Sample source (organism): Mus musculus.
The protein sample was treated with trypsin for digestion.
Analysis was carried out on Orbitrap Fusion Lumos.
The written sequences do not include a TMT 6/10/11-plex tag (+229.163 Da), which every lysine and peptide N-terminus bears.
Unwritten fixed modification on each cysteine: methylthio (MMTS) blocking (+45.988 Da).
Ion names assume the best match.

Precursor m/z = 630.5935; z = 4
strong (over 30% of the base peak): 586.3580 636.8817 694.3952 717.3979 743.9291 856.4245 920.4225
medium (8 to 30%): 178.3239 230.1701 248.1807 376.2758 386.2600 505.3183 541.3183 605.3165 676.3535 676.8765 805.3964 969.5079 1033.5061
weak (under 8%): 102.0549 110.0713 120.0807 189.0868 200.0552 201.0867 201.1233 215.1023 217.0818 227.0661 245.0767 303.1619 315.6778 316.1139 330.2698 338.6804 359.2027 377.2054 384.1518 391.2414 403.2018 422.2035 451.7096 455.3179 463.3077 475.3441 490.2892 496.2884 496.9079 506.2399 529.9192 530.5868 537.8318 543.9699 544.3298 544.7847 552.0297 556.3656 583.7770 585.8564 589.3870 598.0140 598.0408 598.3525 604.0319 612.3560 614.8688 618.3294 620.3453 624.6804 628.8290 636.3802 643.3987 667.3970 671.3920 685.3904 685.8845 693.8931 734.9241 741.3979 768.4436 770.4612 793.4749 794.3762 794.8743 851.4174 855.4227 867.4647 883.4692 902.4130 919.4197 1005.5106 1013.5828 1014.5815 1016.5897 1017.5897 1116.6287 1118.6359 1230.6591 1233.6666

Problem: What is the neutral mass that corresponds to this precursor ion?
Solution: In daltons, 2518.345, from (m/z − 1.00728) × 4.

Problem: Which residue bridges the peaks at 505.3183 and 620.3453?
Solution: Measured gap 115.0270 versus residue mass 115.0269: a match to aspartate (D).

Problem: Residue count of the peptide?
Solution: It has 16 residues.

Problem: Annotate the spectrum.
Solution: y1+ +K 376.2758, y2+ +E 505.3183, y3+ +D 620.3453, y4+ +P 717.3979, y4++ 359.2027, y5++ +K 537.8318, y6++ +P 586.3580, y6+++ 391.2414, y7++ +T 636.8817, y8++ +N(deam) 694.3952, y9++ +V 743.9291, y9+++ 496.2884, b1+ +M(ox) 377.2054, b2+ +L 490.2892, b3+ +D 605.3165, b4+ +A 676.3535, b5+ +E 805.3964, b6+ +D 920.4225, b7+ +I 1033.5061, y8-H2O++ 685.3904, y8-NH3++ 685.8845, y9-H2O++ 734.9241, b3-CH4SO+ 541.3183, b4-CH4SO+ 612.3560, b5-CH4SO+ 741.3979, b6-CH4SO+ 856.4245, b6-H2O+ 902.4130, b7-CH4SO+ 969.5079, a7+ 1005.5106, internal-N(deam)T-CO 189.0868, internal-AE 201.0867, internal-VN(deam) 215.1023, internal-N(deam)T 217.0818, internal-ED-H2O 227.0661, internal-ED 245.0767, internal-DAE 316.1139, internal-PK 455.3179, internal-TPK 556.3656, internal-PKPD 667.3970, internal-N(deam)TPK 671.3920, imm E 102.0549, cleaved tag 230.1701

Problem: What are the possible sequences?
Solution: M(ox)LDAEDIVN(deam)TPKPDEK (prob. 99%)

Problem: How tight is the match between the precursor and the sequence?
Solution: Error +0.2 ppm vs. calculated m/z 630.5934.